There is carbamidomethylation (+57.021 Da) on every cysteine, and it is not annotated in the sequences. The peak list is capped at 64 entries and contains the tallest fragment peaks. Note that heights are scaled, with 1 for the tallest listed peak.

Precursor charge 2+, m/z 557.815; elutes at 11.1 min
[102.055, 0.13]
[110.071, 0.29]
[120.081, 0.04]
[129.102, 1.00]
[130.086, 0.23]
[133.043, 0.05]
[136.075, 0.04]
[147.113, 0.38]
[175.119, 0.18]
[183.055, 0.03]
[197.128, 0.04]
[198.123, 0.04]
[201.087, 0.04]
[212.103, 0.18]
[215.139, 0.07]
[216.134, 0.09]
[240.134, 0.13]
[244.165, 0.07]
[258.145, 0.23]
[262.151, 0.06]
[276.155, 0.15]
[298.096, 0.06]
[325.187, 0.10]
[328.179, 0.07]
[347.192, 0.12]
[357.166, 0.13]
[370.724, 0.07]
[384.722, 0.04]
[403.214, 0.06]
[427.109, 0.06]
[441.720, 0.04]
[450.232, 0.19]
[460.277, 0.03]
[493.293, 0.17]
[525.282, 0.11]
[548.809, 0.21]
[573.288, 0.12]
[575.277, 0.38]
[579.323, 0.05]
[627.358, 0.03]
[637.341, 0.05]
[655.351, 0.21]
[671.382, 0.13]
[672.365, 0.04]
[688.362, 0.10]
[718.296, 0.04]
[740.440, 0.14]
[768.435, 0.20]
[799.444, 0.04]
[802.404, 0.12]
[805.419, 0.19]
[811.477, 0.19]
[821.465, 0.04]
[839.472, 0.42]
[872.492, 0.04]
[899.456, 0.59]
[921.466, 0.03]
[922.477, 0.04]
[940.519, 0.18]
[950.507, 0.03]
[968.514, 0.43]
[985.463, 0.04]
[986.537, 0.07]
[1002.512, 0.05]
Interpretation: EIRQQLAEK
P(correct): 0.99
Mods: none
Molecular formula: C47H83N15O16
Calculated mass: 1113.6142 Da
Matched intensity: 54%
Cleavages seen: 6 of 8
Protein's organism: Homo sapiens
Observed mass: 1113.615 Da
Peak assignments:
[102.055, 0.13] [a1]
[110.071, 0.29] [?]
[120.081, 0.04] [?]
[129.102, 1.00] [y1-H2O]
[130.086, 0.23] [y1-NH3]
[133.043, 0.05] [?]
[136.075, 0.04] [?]
[147.113, 0.38] [y1]
[175.119, 0.18] [?]
[183.055, 0.03] [?]
[197.128, 0.04] [?]
[198.123, 0.04] [?]
[201.087, 0.04] [?]
[212.103, 0.18] [?]
[215.139, 0.07] [a2]
[216.134, 0.09] [?]
[240.134, 0.13] [?]
[244.165, 0.07] [?]
[258.145, 0.23] [y2-H2O]
[262.151, 0.06] [?]
[276.155, 0.15] [y2]
[298.096, 0.06] [?]
[325.187, 0.10] [?]
[328.179, 0.07] [b5^2]
[347.192, 0.12] [y3]
[357.166, 0.13] [?]
[370.724, 0.07] [?]
[384.722, 0.04] [b6^2]
[403.214, 0.06] [?]
[427.109, 0.06] [?]
[441.720, 0.04] [?]
[450.232, 0.19] [?]
[460.277, 0.03] [y4]
[493.293, 0.17] [y8^2]
[525.282, 0.11] [?]
[548.809, 0.21] [p-H2O^2]
[573.288, 0.12] [?]
[575.277, 0.38] [?]
[579.323, 0.05] [?]
[627.358, 0.03] [a5]
[637.341, 0.05] [b5-H2O]
[655.351, 0.21] [b5]
[671.382, 0.13] [?]
[672.365, 0.04] [?]
[688.362, 0.10] [?]
[718.296, 0.04] [?]
[740.440, 0.14] [a6]
[768.435, 0.20] [b6]
[799.444, 0.04] [?]
[802.404, 0.12] [?]
[805.419, 0.19] [?]
[811.477, 0.19] [a7]
[821.465, 0.04] [b7-H2O]
[839.472, 0.42] [b7]
[872.492, 0.04] [y7]
[899.456, 0.59] [?]
[921.466, 0.03] [?]
[922.477, 0.04] [?]
[940.519, 0.18] [a8]
[950.507, 0.03] [b8-H2O]
[968.514, 0.43] [b8]
[985.463, 0.04] [?]
[986.537, 0.07] [?]
[1002.512, 0.05] [?]

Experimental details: Sample source (organism): Homo sapiens. The proteins underwent trypsin digestion. Tandem mass spectra were obtained on Q Exactive by means of HCD fragmentation.